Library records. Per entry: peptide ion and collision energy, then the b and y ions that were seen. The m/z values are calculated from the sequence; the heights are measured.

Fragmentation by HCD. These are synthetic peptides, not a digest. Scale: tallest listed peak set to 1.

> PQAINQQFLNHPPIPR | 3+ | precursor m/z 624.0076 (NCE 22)
175.1190 = 0.071 y1
226.1186 = 0.434 b2
272.1717 = 0.060 y2
290.1843 = 0.120 y5^2
297.1557 = 0.180 b3
358.7137 = 0.072 y6^2
410.2398 = 0.110 b4
415.7352 = 0.051 y7^2
524.2827 = 0.037 b5
545.8115 = 0.040 y9^2
579.3613 = 0.399 y5
609.8408 = 0.100 y10^2
646.3307 = 0.371 b11^2
673.8701 = 0.074 y11^2
694.8571 = 0.092 b12^2
730.8915 = 0.295 y12^2
780.3999 = 0.089 b7
787.4335 = 0.228 y13^2
822.9521 = 1.000 y14^2
830.4631 = 0.052 y7
886.9814 = 0.099 y15^2

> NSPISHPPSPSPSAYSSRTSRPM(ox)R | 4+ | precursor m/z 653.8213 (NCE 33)
175.1190 = 0.035 y1
202.0822 = 0.192 b2
299.1350 = 0.023 b3
504.5843 = 0.094 y13^3
551.2698 = 0.050 b11^2
565.9459 = 0.104 y15^3
594.9565 = 0.033 y16^3
627.3075 = 0.143 y17^3
636.3100 = 0.061 b6
659.6584 = 1.000 y18^3
705.3447 = 0.078 y19^3
734.3554 = 0.096 y20^3
756.3728 = 0.147 y13^2
763.3879 = 0.025 y6
772.0501 = 0.058 y21^3
804.4010 = 0.443 y22^3
848.4152 = 0.076 y15^2
891.9312 = 0.031 y16^2
940.4576 = 0.104 y17^2
988.9840 = 0.242 y18^2

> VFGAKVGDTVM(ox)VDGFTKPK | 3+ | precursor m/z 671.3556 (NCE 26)
147.1128 = 0.137 y1
244.1656 = 0.261 y2
247.1441 = 0.240 b2
304.1656 = 0.087 b3
375.2027 = 0.078 b4
396.7162 = 0.068 y7^2
438.2347 = 0.075 b9^2
446.2504 = 0.074 y8^2
473.3082 = 0.105 y4
487.7689 = 0.072 b10^2
519.7681 = 0.502 y9^2
561.2866 = 0.390 b11^2
569.3022 = 0.221 y10^2
602.3661 = 0.076 b6
668.3343 = 0.153 b13^2
677.3981 = 0.321 y6
705.8503 = 0.078 y13^2
755.3845 = 0.085 y14^2
774.4145 = 0.118 b8
792.4250 = 0.579 y7
820.9031 = 0.076 b16^2
875.4622 = 0.398 b9
883.4613 = 1.000 y17^2
891.4935 = 0.437 y8
956.9955 = 0.208 y18^2
974.5306 = 0.374 b10
1038.5288 = 0.367 y9
1121.5659 = 0.098 b11

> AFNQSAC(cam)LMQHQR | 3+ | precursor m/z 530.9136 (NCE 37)
175.1190 = 1.000 y1
219.1128 = 0.437 b2
303.1775 = 0.453 y2
406.7134 = 0.094 y6^2
440.2365 = 0.602 y3
486.7288 = 0.188 y7^2
522.2473 = 0.275 y8^2
565.7633 = 0.190 y9^2
568.2950 = 0.657 y4
686.8141 = 0.066 y11^2
699.3355 = 0.931 y5
812.4196 = 0.580 y6
972.4502 = 0.565 y7
1043.4873 = 0.320 y8
1130.5194 = 0.419 y9